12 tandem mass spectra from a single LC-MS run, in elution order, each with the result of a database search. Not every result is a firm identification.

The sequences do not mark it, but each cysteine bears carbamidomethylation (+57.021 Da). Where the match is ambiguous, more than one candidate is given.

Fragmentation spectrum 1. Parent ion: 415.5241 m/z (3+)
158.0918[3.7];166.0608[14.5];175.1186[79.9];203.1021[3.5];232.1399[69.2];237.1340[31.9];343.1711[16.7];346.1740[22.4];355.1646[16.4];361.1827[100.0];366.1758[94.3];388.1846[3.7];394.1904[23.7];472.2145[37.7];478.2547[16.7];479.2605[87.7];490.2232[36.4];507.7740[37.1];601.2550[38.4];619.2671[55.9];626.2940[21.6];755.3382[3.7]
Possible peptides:
1) VHEIM[Oxidation]EEEGR | 99%
Formula: C50H81N15O20S
Share of listed intensity explained: 86%
Interpreted peaks:
  158.0918 y1-NH3+
  175.1186 y1+
  232.1399 y2+
  237.1340 b2+
  343.1711 y3-H2O+
  361.1827 y3+
  366.1758 b3+
  394.1904 precursor-CH4SO+++
  472.2145 y4-H2O+
  479.2605 b4+
  490.2232 y4+
  601.2550 y5-H2O+
  619.2671 y5+
  626.2940 b5+
  755.3382 b6+

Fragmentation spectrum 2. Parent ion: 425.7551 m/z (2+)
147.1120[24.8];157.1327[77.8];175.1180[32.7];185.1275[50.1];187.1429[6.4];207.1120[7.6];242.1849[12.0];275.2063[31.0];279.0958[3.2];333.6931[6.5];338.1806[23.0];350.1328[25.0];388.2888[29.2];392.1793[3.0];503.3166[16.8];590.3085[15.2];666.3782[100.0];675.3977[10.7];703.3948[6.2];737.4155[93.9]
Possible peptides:
1) LAYDIKK | 98%
Formula: C40H67N9O11
Share of listed intensity explained: 82%
Interpreted peaks:
  147.1120 y1+
  157.1327 a2+
  185.1275 b2+
  242.1849 int IK
  275.2063 y2+
  279.0958 int YD
  333.6931 y5++
  350.1328 int AYD
  388.2888 y3+
  392.1793 int YDI
  503.3166 y4+
  666.3782 y5+
  737.4155 y6+

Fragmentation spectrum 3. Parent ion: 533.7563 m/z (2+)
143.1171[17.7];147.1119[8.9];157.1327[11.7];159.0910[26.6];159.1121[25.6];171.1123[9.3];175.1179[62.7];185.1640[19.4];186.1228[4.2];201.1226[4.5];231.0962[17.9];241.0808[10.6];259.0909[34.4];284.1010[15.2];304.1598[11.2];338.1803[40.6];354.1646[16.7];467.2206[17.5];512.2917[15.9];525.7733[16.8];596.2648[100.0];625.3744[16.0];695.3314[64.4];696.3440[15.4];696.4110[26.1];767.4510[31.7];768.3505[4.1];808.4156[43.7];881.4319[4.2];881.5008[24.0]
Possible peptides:
1) EELVEEYR | 98%
Formula: C46H71N11O18
Share of listed intensity explained: 57%
Interpreted peaks:
  175.1179 y1+
  231.0962 a2+
  241.0808 b2-H2O+
  259.0909 b2+
  338.1803 y2+
  354.1646 b3-H2O+
  467.2206 y3+
  596.2648 y4+
  695.3314 y5+
  808.4156 y6+

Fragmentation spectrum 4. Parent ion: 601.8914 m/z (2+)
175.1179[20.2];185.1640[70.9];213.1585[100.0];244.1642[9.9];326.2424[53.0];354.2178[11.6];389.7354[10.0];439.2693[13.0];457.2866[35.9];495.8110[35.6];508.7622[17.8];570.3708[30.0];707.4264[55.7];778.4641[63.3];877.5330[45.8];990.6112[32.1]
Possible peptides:
1) VIIVAHLGRPK | 99%
Formula: C56H99N17O12
Share of listed intensity explained: 94%
Interpreted peaks:
  185.1640 a2+
  213.1585 b2+
  244.1642 y2+
  326.2424 b3+
  354.2178 y6++
  389.7354 y7++
  439.2693 y8++
  457.2866 y4+
  495.8110 y9++
  570.3708 y5+
  707.4264 y6+
  778.4641 y7+
  877.5330 y8+
  990.6112 y9+

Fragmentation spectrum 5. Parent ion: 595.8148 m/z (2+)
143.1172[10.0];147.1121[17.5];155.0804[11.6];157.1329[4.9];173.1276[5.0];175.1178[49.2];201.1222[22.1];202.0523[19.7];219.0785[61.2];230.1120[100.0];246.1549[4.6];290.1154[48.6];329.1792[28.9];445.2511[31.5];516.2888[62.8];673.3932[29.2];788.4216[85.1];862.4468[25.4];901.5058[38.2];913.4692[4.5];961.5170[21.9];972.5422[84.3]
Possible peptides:
1) AM[Oxidation]AIDSLQVAR | 95%
Formula: C49H87N15O17S
Share of listed intensity explained: 61%
Interpreted peaks:
  155.0804 b2-CH4SO+
  173.1276 int SL-CO
  175.1178 y1+
  201.1222 int SL
  219.0785 b2+
  246.1549 y2+
  290.1154 b3+
  329.1792 int SLQ
  673.3932 y6+
  788.4216 y7+
  901.5058 y8+
  972.5422 y9+

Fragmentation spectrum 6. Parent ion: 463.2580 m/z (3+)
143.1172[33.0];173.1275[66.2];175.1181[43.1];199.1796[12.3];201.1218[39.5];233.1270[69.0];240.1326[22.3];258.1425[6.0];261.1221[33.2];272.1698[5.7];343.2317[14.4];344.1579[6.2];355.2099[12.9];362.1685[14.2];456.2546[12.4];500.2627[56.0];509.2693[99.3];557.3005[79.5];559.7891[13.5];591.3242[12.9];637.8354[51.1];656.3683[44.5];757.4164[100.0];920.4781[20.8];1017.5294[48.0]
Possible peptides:
1) LSGLPYTVTTHAK | 99%
Formula: C63H102N16O19
Share of listed intensity explained: 85%
Interpreted peaks:
  173.1275 a2+
  201.1218 b2+
  233.1270 int PY-CO
  240.1326 b3-H2O+
  258.1425 b3+
  261.1221 int PY
  344.1579 int PYT-H2O
  355.2099 y3+
  362.1685 int PYT
  456.2546 y4+
  500.2627 y9-H2O++
  509.2693 y9++
  557.3005 y5+
  637.8354 y12++
  656.3683 y6+
  757.4164 y7+
  920.4781 y8+
  1017.5294 y9+

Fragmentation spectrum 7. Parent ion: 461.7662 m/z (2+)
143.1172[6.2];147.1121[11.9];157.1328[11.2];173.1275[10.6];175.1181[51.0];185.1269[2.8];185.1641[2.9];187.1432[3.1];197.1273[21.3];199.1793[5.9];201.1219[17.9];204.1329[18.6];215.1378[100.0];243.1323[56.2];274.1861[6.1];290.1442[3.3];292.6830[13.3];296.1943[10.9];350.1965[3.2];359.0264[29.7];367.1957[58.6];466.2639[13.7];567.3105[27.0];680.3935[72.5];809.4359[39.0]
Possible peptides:
1) IELTVYGK | 99%
Formula: C43H71N9O13
Share of listed intensity explained: 71%
Interpreted peaks:
  147.1121 y1+
  173.1275 int TV-CO
  201.1219 int TV
  204.1329 y2+
  215.1378 a2+
  243.1323 b2+
  367.1957 y3+
  466.2639 y4+
  567.3105 y5+
  680.3935 y6+
  809.4359 y7+

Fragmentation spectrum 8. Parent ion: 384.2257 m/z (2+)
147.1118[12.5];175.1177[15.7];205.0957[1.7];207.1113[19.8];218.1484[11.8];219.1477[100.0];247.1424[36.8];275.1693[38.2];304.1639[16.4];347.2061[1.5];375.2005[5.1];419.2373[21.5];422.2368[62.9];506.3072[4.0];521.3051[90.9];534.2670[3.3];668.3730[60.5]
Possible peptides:
1) VFVFGAK | 98%
Formula: C39H58N8O8
Share of listed intensity explained: 87%
Interpreted peaks:
  147.1118 y1+
  205.0957 int FG
  218.1484 y2+
  219.1477 a2+
  247.1424 b2+
  275.1693 y3+
  304.1639 int VFG
  375.2005 int VFGA
  422.2368 y4+
  521.3051 y5+
  668.3730 y6+

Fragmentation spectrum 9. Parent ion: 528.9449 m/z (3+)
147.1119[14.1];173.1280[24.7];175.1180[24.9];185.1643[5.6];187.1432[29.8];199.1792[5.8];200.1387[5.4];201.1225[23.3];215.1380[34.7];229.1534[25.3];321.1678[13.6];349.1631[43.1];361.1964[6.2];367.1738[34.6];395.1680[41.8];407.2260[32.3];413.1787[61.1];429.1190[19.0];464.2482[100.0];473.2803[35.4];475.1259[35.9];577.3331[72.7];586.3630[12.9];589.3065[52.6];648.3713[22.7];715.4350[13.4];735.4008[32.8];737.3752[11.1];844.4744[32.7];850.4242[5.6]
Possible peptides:
1) GFRVEFNSALGPYK | 99%
Formula: C74H109N19O20
Share of listed intensity explained: 39%
Interpreted peaks:
  147.1119 y1+
  361.1964 b3+
  407.2260 y3+
  464.2482 y4+
  577.3331 y5+
  589.3065 b5+
  648.3713 y6+
  735.4008 y7+
  850.4242 b7+

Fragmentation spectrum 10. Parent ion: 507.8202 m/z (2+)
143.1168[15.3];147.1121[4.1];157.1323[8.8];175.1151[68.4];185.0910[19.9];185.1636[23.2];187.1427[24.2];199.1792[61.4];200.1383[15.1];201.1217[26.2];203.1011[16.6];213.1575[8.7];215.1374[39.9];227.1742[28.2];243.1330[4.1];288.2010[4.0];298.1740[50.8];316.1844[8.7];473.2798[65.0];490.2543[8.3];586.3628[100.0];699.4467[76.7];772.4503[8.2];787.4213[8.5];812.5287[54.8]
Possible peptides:
1) TTLLLALNR | 90%
Formula: C45H83N13O13
Share of listed intensity explained: 82%
Interpreted peaks:
  175.1151 y1+
  185.0910 b2-H2O+
  187.1427 int TL-CO
  199.1792 int LL-CO
  203.1011 b2+
  215.1374 int TL
  227.1742 int LL
  298.1740 b3-H2O+
  316.1844 b3+
  473.2798 y4+
  586.3628 y5+
  699.4467 y6+
  812.5287 y7+

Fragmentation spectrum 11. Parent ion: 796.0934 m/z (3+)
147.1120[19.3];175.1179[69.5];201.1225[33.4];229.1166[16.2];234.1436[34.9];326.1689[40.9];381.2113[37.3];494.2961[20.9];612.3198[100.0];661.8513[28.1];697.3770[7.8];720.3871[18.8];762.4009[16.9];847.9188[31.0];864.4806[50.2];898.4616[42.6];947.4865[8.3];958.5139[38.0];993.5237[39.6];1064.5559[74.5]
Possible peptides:
1) IDDKGNRVPLDVAEGDVVIFSK | 99%
Formula: C105H172N28O35
Share of listed intensity explained: 79%
Interpreted peaks:
  147.1120 y1+
  201.1225 a2+
  229.1166 b2+
  234.1436 y2+
  326.1689 int PLD
  381.2113 y3+
  494.2961 y4+
  612.3198 b11++
  661.8513 b12++
  697.3770 b13++
  847.9188 b16++
  864.4806 y8+
  898.4616 b8+
  993.5237 y9+
  1064.5559 y10+

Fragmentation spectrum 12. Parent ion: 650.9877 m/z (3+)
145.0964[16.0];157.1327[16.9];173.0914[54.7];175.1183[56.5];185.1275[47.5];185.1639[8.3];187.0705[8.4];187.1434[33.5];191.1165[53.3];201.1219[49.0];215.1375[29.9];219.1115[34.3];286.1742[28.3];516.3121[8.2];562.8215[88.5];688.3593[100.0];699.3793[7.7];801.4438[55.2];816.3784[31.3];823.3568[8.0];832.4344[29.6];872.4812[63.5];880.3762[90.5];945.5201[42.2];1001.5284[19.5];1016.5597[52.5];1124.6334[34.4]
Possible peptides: none found

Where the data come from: Sample details: organism: Homo sapiens; material: dental calculus (archaeological); extract: SP3 protein extraction, trypsin digest. Enzyme used for proteolysis: trypsin. Instrument | Q Exactive.